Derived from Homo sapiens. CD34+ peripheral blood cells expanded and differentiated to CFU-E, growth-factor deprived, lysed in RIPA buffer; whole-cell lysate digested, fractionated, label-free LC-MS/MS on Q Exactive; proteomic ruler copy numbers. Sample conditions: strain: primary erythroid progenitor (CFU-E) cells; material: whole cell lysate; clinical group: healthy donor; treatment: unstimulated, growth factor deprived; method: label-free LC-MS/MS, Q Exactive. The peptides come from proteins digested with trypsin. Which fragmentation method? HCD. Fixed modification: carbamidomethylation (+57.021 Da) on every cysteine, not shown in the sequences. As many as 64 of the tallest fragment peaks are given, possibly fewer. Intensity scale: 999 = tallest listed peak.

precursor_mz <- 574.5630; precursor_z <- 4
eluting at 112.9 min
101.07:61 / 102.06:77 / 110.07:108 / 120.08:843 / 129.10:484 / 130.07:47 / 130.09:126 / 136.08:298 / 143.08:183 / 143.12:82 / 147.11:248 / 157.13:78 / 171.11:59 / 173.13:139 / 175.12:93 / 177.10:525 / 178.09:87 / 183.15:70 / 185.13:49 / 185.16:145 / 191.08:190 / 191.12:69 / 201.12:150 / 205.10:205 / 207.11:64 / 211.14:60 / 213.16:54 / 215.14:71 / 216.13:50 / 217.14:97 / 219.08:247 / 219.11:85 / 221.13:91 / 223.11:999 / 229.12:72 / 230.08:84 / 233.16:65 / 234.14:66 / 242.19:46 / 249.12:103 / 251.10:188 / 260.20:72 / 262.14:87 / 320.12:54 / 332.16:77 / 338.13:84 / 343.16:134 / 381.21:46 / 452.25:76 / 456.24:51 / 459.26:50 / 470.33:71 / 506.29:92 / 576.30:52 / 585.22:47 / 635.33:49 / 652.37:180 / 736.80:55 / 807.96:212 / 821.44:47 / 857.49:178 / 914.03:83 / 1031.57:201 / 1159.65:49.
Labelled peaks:
147.11	y_1
506.29	y_5
635.33	y_6
821.44	y_8
1031.57	y_10
807.96	y_15++
857.49	y_16++
914.03	y_17++
251.10	b_2
338.13	b_3
129.10	y_1-H2O
130.09	y_1-NH3
216.13	y_4-H2O++
320.12	b_3-H2O
223.11	a_2
332.16	internal SMI
343.16	internal N(deam)NL
456.24	internal N(deam)NLL
102.06	imm E
136.08	imm Y
Sequence: SYSMIVN(deam)NLLKPISVEGSSKK (tentative, 55%) / SYSMIVNN(deam)LLKPISVEGSSKK (tentative, 45%)
These differ only in where the modification sits.
Protein: Calcyclin-binding protein (CACYBP, Q9HB71); Protein positions: 124-144; Species: Homo sapiens; Observed mass: 2294.223 Da